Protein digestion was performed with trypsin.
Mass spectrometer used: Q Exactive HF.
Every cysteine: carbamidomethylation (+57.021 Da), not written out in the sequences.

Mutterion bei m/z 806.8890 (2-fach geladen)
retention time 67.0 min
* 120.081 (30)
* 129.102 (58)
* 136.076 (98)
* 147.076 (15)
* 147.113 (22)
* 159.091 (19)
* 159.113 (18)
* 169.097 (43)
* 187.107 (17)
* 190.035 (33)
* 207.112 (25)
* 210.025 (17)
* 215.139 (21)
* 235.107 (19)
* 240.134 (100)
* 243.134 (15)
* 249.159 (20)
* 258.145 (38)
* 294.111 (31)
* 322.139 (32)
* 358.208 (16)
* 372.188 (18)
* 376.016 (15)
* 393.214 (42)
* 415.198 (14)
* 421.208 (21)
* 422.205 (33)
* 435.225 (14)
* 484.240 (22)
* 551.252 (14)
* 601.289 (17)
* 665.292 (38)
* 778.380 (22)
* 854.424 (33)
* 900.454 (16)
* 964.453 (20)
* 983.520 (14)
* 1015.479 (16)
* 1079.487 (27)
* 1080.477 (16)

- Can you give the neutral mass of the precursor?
  Neutral mass = 2 × (m/z − 1.00728) = 1611.763 Da.

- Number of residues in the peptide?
  Length: 13 residues.

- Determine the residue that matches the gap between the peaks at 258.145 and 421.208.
  The gap comes to 163.063. The residue that fits is tyrosine (Y), residue mass 163.063.

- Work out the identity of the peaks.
  - 147.076: y1 +Q
- 294.111: y2 +M[Oxidation]
- 422.205: y3 +K
- 551.252: y4 +E
- 665.292: y5 +N
- 778.380: y6 +I
- 964.453: y7 +W
- 1079.487: y8 +D
- 187.107: b2 +VS
- 258.145: b3 +A
- 421.208: b4 +Y
- 358.208: y3-CH4SO
- 601.289: y5-CH4SO
- 900.454: y7-CH4SO
- 1015.479: y8-CH4SO
- 169.097: b2-H2O
- 240.134: b3-H2O
- 159.113: a2
- 393.214: a4
- 207.112: int. AY-CO
- 235.107: int. AY
- 322.139: int. SAY
- 372.188: int. NEK
- 415.198: int. IDW
- 435.225: int. SAYI
- 136.076: Y immonium
- 159.091: W immonium

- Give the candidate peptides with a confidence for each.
  VSAYIDWINEKM[Oxidation]Q - 99%